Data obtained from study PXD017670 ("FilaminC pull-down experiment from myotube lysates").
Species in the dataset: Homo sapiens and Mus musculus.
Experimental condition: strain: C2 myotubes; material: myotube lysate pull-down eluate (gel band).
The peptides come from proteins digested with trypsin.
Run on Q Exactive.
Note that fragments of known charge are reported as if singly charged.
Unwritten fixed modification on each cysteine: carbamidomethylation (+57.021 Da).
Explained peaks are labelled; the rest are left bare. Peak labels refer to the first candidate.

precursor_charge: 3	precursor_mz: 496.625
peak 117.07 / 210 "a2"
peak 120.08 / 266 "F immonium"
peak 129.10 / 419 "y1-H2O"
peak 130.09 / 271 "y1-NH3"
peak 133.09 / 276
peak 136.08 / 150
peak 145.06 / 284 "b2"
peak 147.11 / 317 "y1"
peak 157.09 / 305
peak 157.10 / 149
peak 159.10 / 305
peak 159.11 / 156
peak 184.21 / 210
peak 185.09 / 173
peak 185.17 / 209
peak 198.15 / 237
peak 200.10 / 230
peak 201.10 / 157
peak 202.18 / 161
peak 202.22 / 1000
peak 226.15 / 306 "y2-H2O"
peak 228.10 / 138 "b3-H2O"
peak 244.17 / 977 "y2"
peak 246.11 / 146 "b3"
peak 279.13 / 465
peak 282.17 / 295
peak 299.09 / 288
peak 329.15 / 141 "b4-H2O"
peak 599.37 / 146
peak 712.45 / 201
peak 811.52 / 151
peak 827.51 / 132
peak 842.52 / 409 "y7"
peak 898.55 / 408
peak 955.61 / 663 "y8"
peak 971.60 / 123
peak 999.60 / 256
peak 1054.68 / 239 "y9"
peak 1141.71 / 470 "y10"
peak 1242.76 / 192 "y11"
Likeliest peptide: SGTTSVIFR[Methyl]PLAPK (very likely)
Elemental formula: C68H114N18O19
Calculated mass: 1486.8508 Da
Bonds covered: 8 of 13
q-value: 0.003
Source protein: Synaptopodin 2-like protein (Synpo2l, Q8BWB1)
Residues: 477-490
Protein's organism: Mus musculus
Precursor neutral mass: 1486.853 Da